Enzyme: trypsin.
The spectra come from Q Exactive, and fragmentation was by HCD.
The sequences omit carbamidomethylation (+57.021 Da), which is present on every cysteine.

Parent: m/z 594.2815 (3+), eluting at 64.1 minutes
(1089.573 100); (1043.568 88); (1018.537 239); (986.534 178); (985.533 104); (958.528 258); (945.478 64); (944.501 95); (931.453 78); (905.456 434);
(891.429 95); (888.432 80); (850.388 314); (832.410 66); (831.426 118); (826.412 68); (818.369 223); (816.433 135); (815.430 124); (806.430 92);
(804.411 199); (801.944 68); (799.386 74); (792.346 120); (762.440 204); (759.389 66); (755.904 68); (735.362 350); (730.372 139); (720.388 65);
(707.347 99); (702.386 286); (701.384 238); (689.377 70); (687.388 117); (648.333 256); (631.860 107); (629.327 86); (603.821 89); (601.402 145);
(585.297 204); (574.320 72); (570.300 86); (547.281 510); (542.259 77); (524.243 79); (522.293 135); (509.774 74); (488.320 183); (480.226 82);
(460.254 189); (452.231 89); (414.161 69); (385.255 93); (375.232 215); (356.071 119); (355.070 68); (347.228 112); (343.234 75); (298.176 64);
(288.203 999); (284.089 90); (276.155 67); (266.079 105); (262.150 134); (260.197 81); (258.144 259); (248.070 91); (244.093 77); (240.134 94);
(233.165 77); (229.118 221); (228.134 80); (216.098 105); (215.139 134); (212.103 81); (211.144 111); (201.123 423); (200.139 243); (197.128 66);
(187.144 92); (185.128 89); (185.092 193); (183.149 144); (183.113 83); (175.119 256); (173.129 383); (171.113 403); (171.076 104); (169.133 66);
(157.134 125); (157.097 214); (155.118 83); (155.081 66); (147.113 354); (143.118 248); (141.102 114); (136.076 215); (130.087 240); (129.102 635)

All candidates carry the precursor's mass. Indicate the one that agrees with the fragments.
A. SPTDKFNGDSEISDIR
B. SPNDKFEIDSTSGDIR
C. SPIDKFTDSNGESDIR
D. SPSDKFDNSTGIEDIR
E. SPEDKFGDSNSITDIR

Candidate B, SPNDKFEIDSTSGDIR. Matched b and y ions stand at 3 for A, 12 for B, 4 for C, 4 for D and 4 for E.

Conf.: 99%
Fragment ions: 288.20: y2, 547.28: y5, 735.36: y7, 850.39: y8, 175.12: y1, 648.33: y6, 818.37: b7, 157.10: a2, 185.09: b2, 460.25: y4, 524.24: b5-H2O, 931.45: b8, 542.26: b5, 414.16: b4
Likely co-fragmented peptide: SLGLNPTGAEVK, charge 2, m/z 593.33; its peaks: 147.11: y1, 201.12: b2, 258.14: b3, 701.38: y7, 815.43: y8, 985.53: y10